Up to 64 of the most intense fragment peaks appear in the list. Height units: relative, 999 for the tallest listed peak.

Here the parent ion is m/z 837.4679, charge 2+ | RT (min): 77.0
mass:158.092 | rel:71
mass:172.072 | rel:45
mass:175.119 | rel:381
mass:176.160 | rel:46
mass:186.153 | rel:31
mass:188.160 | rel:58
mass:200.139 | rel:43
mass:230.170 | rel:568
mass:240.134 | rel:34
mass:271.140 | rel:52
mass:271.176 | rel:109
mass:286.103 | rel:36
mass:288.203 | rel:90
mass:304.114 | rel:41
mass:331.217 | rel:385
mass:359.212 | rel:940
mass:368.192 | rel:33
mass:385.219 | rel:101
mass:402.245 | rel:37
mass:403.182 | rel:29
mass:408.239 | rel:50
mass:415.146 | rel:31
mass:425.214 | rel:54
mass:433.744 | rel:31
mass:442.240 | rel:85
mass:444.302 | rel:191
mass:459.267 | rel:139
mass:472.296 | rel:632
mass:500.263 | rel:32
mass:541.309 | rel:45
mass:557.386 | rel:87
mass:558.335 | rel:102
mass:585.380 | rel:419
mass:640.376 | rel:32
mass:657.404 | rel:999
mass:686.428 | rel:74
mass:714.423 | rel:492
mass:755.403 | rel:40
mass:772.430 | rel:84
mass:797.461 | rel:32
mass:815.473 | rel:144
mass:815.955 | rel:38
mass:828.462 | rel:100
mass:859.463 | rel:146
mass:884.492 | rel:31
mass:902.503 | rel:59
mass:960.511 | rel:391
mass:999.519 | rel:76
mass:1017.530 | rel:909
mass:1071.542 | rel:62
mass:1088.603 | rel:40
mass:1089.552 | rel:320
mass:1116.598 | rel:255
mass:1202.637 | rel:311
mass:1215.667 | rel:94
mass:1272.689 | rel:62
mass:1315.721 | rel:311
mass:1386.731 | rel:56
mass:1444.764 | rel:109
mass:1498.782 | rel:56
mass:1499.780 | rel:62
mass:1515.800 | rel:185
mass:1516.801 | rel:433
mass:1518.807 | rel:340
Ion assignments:
175.119  y1+ +R
288.203  y2+ +I
402.245  y3+ +N
459.267  y4+ +G
558.335  y5+ +V
657.404  y6+ +V
772.430  y7+ +D
859.463  y8+ +S
960.511  y9+ +T
1089.552  y10+ +E
1202.637  y11+ +L
1315.721  y12+ +L
359.212  b1+ +[+229.1629]-E
472.296  b2+ +L
585.380  b3+ +L
714.423  b4+ +E
815.473  b5+ +T
902.503  b6+ +S
1017.530  b7+ +D
1116.598  b8+ +V
1215.667  b9+ +V
1272.689  b10+ +G
1386.731  b11+ +N
158.092  y1-NH3+
271.176  y2-NH3+
385.219  y3-NH3+
442.240  y4-NH3+
541.309  y5-NH3+
640.376  y6-NH3+
755.403  y7-NH3+
1071.542  y10-H2O+
797.461  b5-H2O+
884.492  b6-H2O+
999.519  b7-H2O+
331.217  a1+
444.302  a2+
557.386  a3+
686.428  a4+
1088.603  a8+
828.462  prec-H2O++
172.072  int. GN
271.140  int. VGN
286.103  int. TSD-H2O
304.114  int. TSD
403.182  int. TSDV
230.170  whole tag
Peptide call: [+229.1629]-ELLETSDVVGNIR
Confidence: 99%
Molecular formula: C69[13C]4H125N18[15N]O25
From protein: Microtubule-associated protein futsch (futsch, Q9W596)
Precursor neutral mass: 1672.921 Da
Order not shown by the fragments: none

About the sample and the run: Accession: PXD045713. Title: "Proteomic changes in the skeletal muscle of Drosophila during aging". Organism of origin: Drosophila melanogaster. Protein cleavage by trypsin. How were the spectra acquired? On Orbitrap Fusion, using HCD.